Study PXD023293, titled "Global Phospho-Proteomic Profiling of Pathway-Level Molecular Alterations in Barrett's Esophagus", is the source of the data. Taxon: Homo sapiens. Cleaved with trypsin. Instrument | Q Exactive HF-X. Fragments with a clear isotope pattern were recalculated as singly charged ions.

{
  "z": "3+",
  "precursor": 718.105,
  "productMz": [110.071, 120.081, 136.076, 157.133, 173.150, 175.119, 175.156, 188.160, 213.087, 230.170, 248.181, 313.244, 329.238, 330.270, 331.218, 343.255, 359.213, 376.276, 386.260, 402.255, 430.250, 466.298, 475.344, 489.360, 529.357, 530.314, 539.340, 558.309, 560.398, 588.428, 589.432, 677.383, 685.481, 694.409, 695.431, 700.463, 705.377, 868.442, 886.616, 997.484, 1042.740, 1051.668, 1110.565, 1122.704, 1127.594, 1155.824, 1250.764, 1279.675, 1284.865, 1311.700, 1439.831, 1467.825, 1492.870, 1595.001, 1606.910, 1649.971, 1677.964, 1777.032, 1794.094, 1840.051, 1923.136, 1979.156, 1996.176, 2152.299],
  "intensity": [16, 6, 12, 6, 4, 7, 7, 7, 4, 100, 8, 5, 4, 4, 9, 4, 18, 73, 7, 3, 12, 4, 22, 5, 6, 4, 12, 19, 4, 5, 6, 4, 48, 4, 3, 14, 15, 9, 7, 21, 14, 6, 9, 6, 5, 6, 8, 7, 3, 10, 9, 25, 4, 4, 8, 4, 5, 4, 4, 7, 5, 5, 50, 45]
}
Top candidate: [TMT6plex]-EAQFYEIK[TMT6plex]PLVK[TMT6plex] (prob. 99%)
Modifications: a TMT 6/10/11-plex tag on the N-terminus, a TMT 6/10/11-plex tag on K8 and a TMT 6/10/11-plex tag on K12 | Formula: C94[13C]12H169N18[15N]3O25 | Calculated monoisotopic mass: 2151.2912 Da | Matched intensity: 65% | Cleavages seen: 11 of 11 | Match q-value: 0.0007 | Source protein: BTB/POZ domain-containing protein KCTD14 (KCTD14, Q9BQ13) | Location: 109-120 | Observed mass: 2151.293 Da | Order not fixed by the main ion series: none
What each peak is:
ion	m/z
cleaved tag	230.170
y1	376.276
y4	685.481
p	2152.299
b8	1467.825
y2	475.344
b6	997.484
b3	558.309
b1	359.213
b4	705.377
y5	1042.740
imm. Y	136.076
b2	430.250
a8	1439.831
a1	331.218
b7	1110.565
b5	868.442
imm. F	120.081
y6	1155.824
b10	1677.964
y3	588.428
a4	677.383
a3	530.314
b11	1777.032
y9	1595.001
a10	1649.971
y11	1794.094
a2	402.255
y7	1284.865